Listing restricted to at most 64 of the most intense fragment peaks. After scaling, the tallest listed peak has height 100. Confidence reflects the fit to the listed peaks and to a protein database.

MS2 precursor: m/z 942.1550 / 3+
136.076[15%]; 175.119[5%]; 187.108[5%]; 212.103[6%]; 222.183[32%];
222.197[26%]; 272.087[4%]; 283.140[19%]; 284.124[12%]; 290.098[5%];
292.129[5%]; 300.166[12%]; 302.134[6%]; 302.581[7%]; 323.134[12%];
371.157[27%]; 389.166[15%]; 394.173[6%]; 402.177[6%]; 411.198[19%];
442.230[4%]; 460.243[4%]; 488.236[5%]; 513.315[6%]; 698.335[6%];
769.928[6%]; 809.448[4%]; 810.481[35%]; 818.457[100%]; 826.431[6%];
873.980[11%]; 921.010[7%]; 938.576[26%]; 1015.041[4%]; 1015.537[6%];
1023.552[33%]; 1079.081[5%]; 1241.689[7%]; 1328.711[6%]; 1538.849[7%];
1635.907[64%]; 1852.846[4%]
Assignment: VSDSVYQPNAQPPISSTDKPLSPQIR, secure
Modified residues: none
Elemental formula: C123H198N34O42
Theoretical neutral mass: 2823.4403 Da
Precursor mass error: +1.0 ppm
Intensity explained: 80%
Measured neutral mass: 2823.443 Da
Order not fixed by the main ion series: V1-S2, Y6-Q7, P8-Q11, P13-I14, S16-D18, P20-S22, P23-I25
Ion assignments:
136.076 → immonium Y
175.119 → y(1)
187.108 → b(2)
212.103 → int(PN)
272.087 → int(SDS-18)
283.140 → int(PNA)
284.124 → b(3)-18
290.098 → int(SDS)
292.129 → int(YQ)
302.134 → b(3)
371.157 → b(4)-18
389.166 → b(4)
411.198 → int(QPNA)
442.230 → int(TDKP)
460.243 → a(5)
488.236 → b(5)
513.315 → y(4)
769.928 → y(14)^2+
809.448 → y(15)-18^2+
810.481 → y(7)
818.457 → y(15)^2+
873.980 → y(16)-17^2+
938.576 → y(8)
1015.041 → y(19)-17^2+
1015.537 → y(19)-17^2+ 13C
1023.552 → y(19)^2+
1079.081 → y(20)-17^2+
1241.689 → y(11)
1328.711 → y(12)
1538.849 → y(14)
1635.907 → y(15)

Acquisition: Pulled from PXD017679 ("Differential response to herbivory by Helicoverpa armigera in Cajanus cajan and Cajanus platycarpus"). Sample origin: Cajanus cajan. Recorded for this sample: material: leaf. Peptides were produced with trypsin as the protease. The instrument in this experiment was Q Exactive HF.